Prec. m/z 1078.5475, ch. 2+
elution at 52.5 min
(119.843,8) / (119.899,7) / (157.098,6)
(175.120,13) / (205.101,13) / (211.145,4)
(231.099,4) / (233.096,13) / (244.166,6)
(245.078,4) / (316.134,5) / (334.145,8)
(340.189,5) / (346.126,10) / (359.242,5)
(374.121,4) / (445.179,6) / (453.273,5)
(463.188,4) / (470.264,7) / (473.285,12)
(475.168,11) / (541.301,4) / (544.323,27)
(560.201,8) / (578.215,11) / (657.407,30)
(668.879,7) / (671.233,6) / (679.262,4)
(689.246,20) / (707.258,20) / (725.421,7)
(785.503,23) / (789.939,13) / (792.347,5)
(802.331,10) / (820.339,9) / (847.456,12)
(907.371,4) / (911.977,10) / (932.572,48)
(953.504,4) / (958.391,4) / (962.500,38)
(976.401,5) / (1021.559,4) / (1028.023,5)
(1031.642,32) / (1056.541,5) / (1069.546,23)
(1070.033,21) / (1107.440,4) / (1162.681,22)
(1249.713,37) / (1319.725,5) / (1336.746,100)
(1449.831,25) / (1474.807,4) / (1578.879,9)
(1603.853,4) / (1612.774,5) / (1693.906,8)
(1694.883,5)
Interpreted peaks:
y1 +R 175.120
y3 +AI 359.242
y4 +N 473.285
y5 +A 544.323
y6 +L 657.407
y7 +K 785.503
y8 +F 932.572
y9 +V 1031.642
y10 +M 1162.681
y11 +S 1249.713
y12 +S 1336.746
y12++ 668.879
y13 +I 1449.831
y13++ 725.421
y14 +E 1578.879
y14++ 789.939
y15 +D 1693.906
y15++ 847.456
y16++ +E 911.977
y17++ +T 962.500
y18++ +M 1028.023
b2 +TM 233.096
b3 +T 334.145
b4 +E 463.188
b5 +D 578.215
b6 +E 707.258
b7 +I 820.339
b8 +S 907.371
b14 1612.774
y12-NH3 1319.725
y17-H2O++ 953.504
b3-H2O 316.134
b4-H2O 445.179
b5-H2O 560.201
b6-H2O 689.246
b7-H2O 802.331
b9-H2O 976.401
b10-H2O 1107.440
a2 205.101
a6 679.262
a7 792.347
p-H2O++ 1069.546
p-NH3++ 1070.033
int. TE 231.099
int. ED 245.078
int. TED 346.126
int. EDE 374.121
int. TEDE 475.168
Best candidate: TMTEDEISSMVFKLANAIR
Certainty: 99%
Also possible: none in contention
Monoisotopic mass: 2155.0653 Da | Mass error: +7.0 ppm | Explained intensity: 89% | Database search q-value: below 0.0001 | Protein match: Transcriptional regulator, putative (DVU_3080, Q726M6) | Protein's organism: Nitratidesulfovibrio vulgaris | Order not shown by the fragments: A17-I18

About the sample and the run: Species in the dataset: Nitratidesulfovibrio vulgaris str. Hildenborough and Methanococcus maripaludis S2. The study examines how membrane proteins change when the methanogenic archaeon Methanococcus maripaludis grows in syntrophic coculture with the bacterium Desulfovibrio vulgaris. Monocultures of each partner and cocultures were grown anaerobically in CCMA medium to stationary phase, in 5 biological replicates each, and analysed by label-free proteomics. The proteins underwent trypsin digestion. The peptide ions were fragmented by HCD; the mass spectrometer was Orbitrap Exploris 480.